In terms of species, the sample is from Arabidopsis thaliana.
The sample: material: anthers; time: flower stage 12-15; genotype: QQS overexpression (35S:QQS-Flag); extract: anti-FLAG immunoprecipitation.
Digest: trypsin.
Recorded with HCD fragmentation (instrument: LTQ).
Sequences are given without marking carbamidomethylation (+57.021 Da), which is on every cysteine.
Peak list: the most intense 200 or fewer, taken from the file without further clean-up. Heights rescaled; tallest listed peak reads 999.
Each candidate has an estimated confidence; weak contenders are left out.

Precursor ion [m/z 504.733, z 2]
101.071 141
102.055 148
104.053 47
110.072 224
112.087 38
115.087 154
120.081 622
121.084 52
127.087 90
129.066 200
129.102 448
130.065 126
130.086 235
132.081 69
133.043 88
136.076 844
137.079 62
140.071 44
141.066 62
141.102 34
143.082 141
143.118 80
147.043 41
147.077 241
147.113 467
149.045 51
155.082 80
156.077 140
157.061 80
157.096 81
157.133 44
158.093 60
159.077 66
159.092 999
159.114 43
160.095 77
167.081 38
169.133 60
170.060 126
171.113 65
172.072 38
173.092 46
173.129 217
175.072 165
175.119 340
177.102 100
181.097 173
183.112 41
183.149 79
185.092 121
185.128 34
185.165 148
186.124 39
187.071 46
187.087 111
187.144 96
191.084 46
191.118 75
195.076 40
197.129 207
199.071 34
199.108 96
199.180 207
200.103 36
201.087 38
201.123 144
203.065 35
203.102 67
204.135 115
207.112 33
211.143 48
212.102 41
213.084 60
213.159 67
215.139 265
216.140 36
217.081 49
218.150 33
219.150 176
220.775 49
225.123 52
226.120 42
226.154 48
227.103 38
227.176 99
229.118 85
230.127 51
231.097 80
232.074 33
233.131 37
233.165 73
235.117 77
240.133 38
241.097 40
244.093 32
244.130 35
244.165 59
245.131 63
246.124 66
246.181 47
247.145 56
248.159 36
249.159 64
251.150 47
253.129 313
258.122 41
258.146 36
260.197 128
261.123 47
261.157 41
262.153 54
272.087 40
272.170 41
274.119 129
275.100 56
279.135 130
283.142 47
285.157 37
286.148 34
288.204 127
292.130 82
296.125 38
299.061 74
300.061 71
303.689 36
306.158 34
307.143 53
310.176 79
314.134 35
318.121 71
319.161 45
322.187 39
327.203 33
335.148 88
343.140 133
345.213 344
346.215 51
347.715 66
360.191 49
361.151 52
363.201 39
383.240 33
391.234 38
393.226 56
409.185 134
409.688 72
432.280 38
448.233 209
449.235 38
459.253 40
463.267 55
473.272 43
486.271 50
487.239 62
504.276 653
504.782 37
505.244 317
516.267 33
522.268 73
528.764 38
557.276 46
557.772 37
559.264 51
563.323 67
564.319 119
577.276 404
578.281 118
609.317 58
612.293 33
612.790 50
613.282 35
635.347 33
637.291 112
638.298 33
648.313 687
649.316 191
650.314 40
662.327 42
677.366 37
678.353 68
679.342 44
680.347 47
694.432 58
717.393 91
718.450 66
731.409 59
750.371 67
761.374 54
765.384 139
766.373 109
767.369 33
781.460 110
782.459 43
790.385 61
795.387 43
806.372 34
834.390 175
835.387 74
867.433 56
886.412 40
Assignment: SSWAEICR (prob. 99%)
PTMs: only the fixed ones
Elemental formula: C42H65N13O14S
Matched intensity: 24%
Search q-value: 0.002
Fragment matches:
ion	m/z
y1 +R	175.119
y2 +C	335.148
y3 +I	448.233
y4 +E	577.276
y5 +A	648.313
y6 +W	834.390
b2 +SS	175.072
b3 +W	361.151
y1-NH3	158.093
y2-NH3	318.121
y4-H2O	559.264
y6-NH3++	409.185
b2-H2O	157.061
b3-H2O	343.140
a2	147.077
imm. E	102.055
imm. R-NH3	112.087
imm. C(cam)	133.043
imm. W	159.092
imm. W M+1	160.095
y6-NH3++ M+1	409.688
y3 M+1	449.235
y4 M+1	578.281
y5 M+1	649.316
y5 M+2	650.314
y6 M+1	835.387